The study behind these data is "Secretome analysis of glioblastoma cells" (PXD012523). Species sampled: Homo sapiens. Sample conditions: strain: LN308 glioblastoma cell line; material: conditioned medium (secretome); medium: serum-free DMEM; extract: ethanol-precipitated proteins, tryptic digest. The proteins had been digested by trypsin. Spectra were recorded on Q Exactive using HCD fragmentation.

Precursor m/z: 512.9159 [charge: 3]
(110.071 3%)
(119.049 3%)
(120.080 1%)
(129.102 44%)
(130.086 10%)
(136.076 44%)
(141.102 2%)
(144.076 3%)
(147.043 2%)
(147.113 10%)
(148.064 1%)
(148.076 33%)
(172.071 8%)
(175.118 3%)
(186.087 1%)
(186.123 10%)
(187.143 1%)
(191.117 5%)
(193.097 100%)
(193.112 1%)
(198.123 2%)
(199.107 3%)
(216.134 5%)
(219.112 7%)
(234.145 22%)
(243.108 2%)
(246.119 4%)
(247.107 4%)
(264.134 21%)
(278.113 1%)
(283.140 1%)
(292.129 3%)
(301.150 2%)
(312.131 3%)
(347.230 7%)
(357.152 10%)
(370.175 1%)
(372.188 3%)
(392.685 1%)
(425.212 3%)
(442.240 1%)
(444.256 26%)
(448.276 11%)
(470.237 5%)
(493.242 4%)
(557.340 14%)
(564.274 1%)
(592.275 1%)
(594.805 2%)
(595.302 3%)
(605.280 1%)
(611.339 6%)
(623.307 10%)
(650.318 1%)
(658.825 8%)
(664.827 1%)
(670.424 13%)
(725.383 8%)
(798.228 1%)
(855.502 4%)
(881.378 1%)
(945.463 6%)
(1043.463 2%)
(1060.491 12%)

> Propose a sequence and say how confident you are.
{"(+57.02)-YAGKDGYNYTLSK": "85%", "other": "15%"}

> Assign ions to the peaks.
a1 at 193.097 | imm. Y at 136.076 | y1-18 at 129.102 | y2 at 234.145 | a2 at 264.134 | y9 at 1060.491 | y4 at 448.276 | internal GK at 186.123 | y1-17 at 130.086 | y1 at 147.113 | y11^2+ at 623.307 | y6 at 725.383 | y12^2+ at 658.825 | y3 at 347.230 | y5 at 611.339 | y8 at 945.463 | y2-18 at 216.134 | b2 at 292.129 | internal AGKD at 372.188 | internal GKD at 301.150 | y9-17 at 1043.463 | y12-17^2+ at 650.318 | internal YN at 278.113 | b5 at 592.275 | a5 at 564.274